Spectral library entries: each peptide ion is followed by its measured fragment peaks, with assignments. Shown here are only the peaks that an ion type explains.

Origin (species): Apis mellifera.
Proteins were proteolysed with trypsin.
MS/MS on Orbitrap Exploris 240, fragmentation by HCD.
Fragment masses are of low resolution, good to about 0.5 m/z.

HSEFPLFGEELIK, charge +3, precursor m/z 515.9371
> 129.20 0.15 "y1-H2O"
> 130.17 0.15 "y1-NH3"
> 147.14 0.19 "y1"
> 197.15 0.14 "a2"
> 225.21 0.24 "b2"
> 260.26 0.16 "y2"
> 354.25 0.29 "b3"
> 501.30 1.00 "b4"
> 502.26 0.32 "b4 iso1"
> 688.40 0.25 "y6"
> 689.35 0.14 "y6 iso1"
> 711.43 0.13 "b6"
> 835.57 0.20 "y7"
> 836.52 0.13 "y7 iso1"
Est. probability: 99%

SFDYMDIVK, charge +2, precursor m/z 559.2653
> 120.16 0.45 "imm(F)"
> 129.15 0.05 "y1-H2O"
> 136.15 0.07 "imm(Y)"
> 147.21 0.11 "y1"
> 207.18 1.00 "a2"
> 228.21 0.04 "y2-H2O"
> 235.18 0.12 "b2"
> 246.25 0.11 "y2"
> 350.16 0.05 "b3"
> 359.26 0.05 "y3"
> 474.34 0.05 "y4"
> 495.29 0.03 "b4-H2O"
> 605.43 0.05 "y5"
> 606.39 0.03 "y5 iso1"
> 768.46 0.07 "y6"
> 769.43 0.03 "y6 iso1"
> 883.49 0.12 "y7"
> 884.45 0.06 "y7 iso1"
Est. probability: 99%

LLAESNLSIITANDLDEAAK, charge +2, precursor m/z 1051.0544
> 147.20 0.19 "y1"
> 199.27 0.85 "a2"
> 201.24 0.49 "y2-NH3"
> 218.22 0.20 "y2"
> 227.27 1.00 "b2"
> 289.26 0.34 "y3"
> 298.31 0.54 "b3"
> 399.32 0.23 "a4"
> 400.34 0.27 "y4-H2O"
> 409.43 0.19 "b4-H2O"
> 410.34 0.23 "b4-NH3"
> 418.32 0.52 "y4"
> 427.39 0.28 "b4"
> 496.30 0.20 "b5-H2O"
> 515.33 0.64 "y5-H2O or y10-H2O++"
> 533.38 0.42 "y5"
> 610.38 0.24 "b6-H2O"
> 611.41 0.38 "b6-NH3"
> 612.42 0.18 "b6-NH3 iso1"
> 628.44 0.32 "b6"
> 646.42 0.41 "y6"
> 724.47 0.17 "b7-NH3"
> 741.43 0.33 "b7"
> 761.45 0.26 "y7"
> 810.49 0.20 "b8-H2O"
> 875.50 0.41 "y8"
> 946.51 0.43 "y9"
> 1047.62 0.93 "y10"
> 1048.61 0.31 "y10 iso1"
> 1160.67 0.89 "y11"
> 1161.73 0.46 "y11 iso1"
> 1273.79 0.36 "y12"
> 1360.83 0.80 "y13"
> 1361.84 0.38 "y13 iso1"
> 1473.91 0.19 "y14"
Est. probability: 99%